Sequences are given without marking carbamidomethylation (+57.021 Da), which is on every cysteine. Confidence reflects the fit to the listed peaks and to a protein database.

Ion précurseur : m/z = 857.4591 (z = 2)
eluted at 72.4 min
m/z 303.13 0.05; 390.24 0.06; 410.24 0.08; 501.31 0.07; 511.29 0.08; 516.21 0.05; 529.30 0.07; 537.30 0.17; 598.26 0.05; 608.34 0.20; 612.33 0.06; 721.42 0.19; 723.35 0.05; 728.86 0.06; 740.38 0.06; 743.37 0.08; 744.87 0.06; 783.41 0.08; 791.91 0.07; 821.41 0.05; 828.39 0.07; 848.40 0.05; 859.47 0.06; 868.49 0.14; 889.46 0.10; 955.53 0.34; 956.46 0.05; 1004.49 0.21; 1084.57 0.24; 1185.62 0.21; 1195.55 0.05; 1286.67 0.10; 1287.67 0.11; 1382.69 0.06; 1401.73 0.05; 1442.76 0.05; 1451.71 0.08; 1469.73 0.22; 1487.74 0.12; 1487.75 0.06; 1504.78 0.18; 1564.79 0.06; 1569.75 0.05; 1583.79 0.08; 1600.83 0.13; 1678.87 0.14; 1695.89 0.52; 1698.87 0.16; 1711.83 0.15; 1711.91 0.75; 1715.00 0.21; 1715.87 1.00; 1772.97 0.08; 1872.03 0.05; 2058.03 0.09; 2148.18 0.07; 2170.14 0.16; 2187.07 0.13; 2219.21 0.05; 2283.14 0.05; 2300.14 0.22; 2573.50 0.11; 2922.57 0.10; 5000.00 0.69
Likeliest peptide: ILSNTTESFLAFTAAK - 0.99
Elemental formula: C78H124N18O25; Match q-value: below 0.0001; From protein: MAPEG family protein (BJG266_LOCUS20339, A0A815HMK1); Position in protein: 108-123; Precursor neutral mass: 1712.904 Da; Order not shown by the fragments: S3-N4, T13-K16
Fragment assignments: 303.13 [int. SNT]; 390.24 [y_4]; 410.24 [b_4-H2O]; 501.31 [a_5]; 511.29 [b_5-H2O]; 529.30 [b_5]; 537.30 [y_5]; 608.34 [y_6]; 612.33 [b_6-H2O]; 721.42 [y_7]; 791.91 [y_15-H2O++]; 868.49 [y_8]; 955.53 [y_9]; 1084.57 [y_10]; 1185.62 [y_11]; 1286.67 [y_12]; 1287.67 [y_12 iso1]; 1382.69 [y_13-H2O]; 1469.73 [y_14-H2O]; 1487.74 [y_14]; 1583.79 [y_15-NH3]; 1600.83 [y_15]

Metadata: Material from Adineta vaga was analysed. Sample conditions: material: whole animal soluble protein extract. The peptides come from proteins digested with trypsin. Instrument for these spectra: timsTOF Pro.